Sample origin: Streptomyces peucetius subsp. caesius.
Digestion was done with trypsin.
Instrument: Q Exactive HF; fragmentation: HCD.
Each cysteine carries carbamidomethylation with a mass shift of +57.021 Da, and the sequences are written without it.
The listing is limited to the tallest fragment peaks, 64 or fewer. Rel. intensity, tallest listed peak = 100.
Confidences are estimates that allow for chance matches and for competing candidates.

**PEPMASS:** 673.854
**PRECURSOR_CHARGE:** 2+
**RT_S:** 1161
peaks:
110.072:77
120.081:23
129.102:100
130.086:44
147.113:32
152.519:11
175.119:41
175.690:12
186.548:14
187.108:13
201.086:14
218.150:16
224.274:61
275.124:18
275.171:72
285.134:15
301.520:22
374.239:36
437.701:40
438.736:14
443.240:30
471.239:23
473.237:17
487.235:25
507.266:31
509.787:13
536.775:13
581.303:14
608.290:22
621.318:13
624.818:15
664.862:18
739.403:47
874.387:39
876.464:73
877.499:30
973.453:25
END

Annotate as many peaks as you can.
y1 at 147.113, y2 at 218.150, y3 at 275.171, y4 at 374.239, y7 at 739.403, y8 at 876.464, y8²⁺ at 438.736, y9²⁺ at 507.266, b2 at 187.108, b4 at 471.239, b5 at 608.290, b7 at 874.387, b7²⁺ at 437.701, b8 at 973.453, b8²⁺ at 487.235, b9²⁺ at 536.775, y1-H2O at 129.102, y1-NH3 at 130.086, a4 at 443.240, internal HH at 275.124, internal FH at 285.134, imm. H at 110.072, imm. F at 120.081

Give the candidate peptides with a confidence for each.
VSFHHHEVVGAK (prob. 99%)

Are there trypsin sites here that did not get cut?
None.

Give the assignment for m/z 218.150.
That's y2 at m/z 218.150, in other words the last 2 residues (AK), charge 1+.

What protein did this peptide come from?
CCA tRNA nucleotidyltransferase (OGH68_18555, A0ABY6IBP5), residues 324 to 335.

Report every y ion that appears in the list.
y1, y2, y3, y4, y7, y8 and y9.